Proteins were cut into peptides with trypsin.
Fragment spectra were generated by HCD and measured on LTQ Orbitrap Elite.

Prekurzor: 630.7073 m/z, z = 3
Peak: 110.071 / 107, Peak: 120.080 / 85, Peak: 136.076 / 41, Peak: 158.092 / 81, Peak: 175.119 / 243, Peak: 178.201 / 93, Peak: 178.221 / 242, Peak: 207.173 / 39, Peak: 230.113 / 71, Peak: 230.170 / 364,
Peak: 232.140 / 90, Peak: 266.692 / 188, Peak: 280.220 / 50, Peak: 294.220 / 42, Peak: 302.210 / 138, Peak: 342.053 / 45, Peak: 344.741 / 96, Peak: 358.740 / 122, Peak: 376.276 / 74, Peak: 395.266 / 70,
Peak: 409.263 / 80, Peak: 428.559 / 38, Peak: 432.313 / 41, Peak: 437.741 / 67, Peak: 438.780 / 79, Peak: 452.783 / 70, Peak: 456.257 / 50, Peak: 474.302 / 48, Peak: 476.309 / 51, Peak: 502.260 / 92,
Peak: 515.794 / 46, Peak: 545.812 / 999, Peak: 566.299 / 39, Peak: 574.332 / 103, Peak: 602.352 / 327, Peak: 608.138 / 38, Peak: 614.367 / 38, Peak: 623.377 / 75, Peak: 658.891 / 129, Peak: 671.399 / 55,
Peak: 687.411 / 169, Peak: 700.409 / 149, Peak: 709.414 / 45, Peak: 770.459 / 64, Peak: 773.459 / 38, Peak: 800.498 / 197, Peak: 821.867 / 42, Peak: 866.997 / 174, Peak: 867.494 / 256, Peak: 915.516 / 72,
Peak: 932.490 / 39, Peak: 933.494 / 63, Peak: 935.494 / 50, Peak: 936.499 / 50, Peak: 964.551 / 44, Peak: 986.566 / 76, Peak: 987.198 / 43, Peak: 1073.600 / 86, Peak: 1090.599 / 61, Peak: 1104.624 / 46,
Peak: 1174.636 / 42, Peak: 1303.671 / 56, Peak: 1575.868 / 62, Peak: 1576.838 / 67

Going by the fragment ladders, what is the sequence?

Precursor m/z = 630.7073, charge = 3+, neutral mass = 1889.100 Da.

y series (read from the C-terminus; start 19.018, water plus a proton):
y1 175.119: +156.101 = R
y2 232.140: +57.021 = G
y? 574.332: +342.192 = a mass that would fit R + W
y? 687.411: +113.079 = L/I
y? 800.498: +113.087 = L/I
y? 915.516: +115.018 = D
y? 986.566: +71.050 = A
y? 1073.600: +87.034 = S
y? 1174.636: +101.036 = T
y? 1303.671: +129.035 = E
Delta mass, final y ion to intact peptide (MH+): 586.44 = K(+229.16) with the terminal +229.16

The steps fix [TMT6plex]-K[TMT6plex]ETSADLL<342.192>GR, where a mass stands for residues that they leave open. Each L may be isoleucine.

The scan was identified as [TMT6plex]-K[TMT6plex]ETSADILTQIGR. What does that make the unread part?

- TQI: calculated 342.190, observed 342.192
Whole peptide: calculated 1889.099 Da, measured 1889.100.

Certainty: 99%
Fragment matches:
m/z 158.092: y1-NH3
m/z 175.119: y1
m/z 230.113: int. TQ
m/z 230.170: whole tag
m/z 232.140: y2
m/z 294.220: b1++
m/z 358.740: b2++
m/z 409.263: b3++
m/z 452.783: b4++
m/z 456.257: y4-NH3
m/z 545.812: b6++
m/z 574.332: y5
m/z 602.352: b7++
m/z 658.891: b8++
m/z 687.411: y6
m/z 700.409: b9-H2O++
m/z 709.414: b9++
m/z 773.459: b10++
m/z 800.498: y7
m/z 915.516: y8
m/z 986.566: y9
m/z 1073.600: y10
m/z 1090.599: b6
m/z 1174.636: y11
m/z 1303.671: y12